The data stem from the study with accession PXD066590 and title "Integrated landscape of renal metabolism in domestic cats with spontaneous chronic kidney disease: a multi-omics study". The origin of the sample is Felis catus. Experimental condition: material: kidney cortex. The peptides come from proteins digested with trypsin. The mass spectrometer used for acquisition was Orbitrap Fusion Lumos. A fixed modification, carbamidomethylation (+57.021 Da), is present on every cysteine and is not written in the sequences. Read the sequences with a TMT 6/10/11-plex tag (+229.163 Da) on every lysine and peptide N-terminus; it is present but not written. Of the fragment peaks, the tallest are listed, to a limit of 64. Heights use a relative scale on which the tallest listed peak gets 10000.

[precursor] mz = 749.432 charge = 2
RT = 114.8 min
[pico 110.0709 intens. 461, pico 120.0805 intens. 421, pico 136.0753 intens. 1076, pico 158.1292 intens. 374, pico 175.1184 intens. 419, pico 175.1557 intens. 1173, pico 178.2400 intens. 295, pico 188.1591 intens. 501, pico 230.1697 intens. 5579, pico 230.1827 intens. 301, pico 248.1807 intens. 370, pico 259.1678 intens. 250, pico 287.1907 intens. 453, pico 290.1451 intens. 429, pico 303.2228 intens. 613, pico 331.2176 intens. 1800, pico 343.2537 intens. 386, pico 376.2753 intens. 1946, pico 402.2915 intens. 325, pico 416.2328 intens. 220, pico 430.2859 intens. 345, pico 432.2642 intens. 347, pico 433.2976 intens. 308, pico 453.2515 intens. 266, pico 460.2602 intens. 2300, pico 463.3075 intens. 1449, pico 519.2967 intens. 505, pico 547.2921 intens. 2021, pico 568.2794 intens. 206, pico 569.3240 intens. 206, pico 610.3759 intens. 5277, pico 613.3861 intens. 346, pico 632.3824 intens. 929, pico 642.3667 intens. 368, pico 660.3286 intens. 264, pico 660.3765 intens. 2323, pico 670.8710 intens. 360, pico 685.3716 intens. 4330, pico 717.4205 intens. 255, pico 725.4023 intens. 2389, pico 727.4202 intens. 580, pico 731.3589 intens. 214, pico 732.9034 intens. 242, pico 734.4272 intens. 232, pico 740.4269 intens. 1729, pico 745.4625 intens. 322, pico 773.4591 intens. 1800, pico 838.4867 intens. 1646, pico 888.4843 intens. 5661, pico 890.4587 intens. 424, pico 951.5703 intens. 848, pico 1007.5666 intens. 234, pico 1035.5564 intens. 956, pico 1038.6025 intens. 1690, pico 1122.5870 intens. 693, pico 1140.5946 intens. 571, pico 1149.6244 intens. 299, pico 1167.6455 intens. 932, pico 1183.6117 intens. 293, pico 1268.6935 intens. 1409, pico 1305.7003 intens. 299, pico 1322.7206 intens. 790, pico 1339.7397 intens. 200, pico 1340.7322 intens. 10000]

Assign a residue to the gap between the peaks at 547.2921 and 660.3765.
Observed 113.0844, residue mass 113.0841, matched to leucine or isoleucine (L/I).

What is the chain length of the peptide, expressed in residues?
9 residues in total.

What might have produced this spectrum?
TESLIDFSK
Certainty: 99%

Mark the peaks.
- 888.48: b6
- 230.17: cleaved tag
- 610.38: y3
- 725.40: y4
- 660.38: b4
- 460.26: b2
- 547.29: b3
- 376.28: y1
- 331.22: b1
- 773.46: b5
- 740.43: parent-H2O(2+)
- 1038.60: y7
- 838.49: y5
- 463.31: y2
- 1035.56: b7
- 1167.65: y8
- 632.38: a4
- 951.57: y6
- 1122.59: b8
- 303.22: a1
- 519.30: a3
- 120.08: Imm-F
- 642.37: b4-H2O
- 432.26: a2
- 745.46: a5
- 1149.62: y8-H2O
- 1007.57: a7

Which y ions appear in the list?
y1, y2, y3, y4, y5, y6, y7 and y8.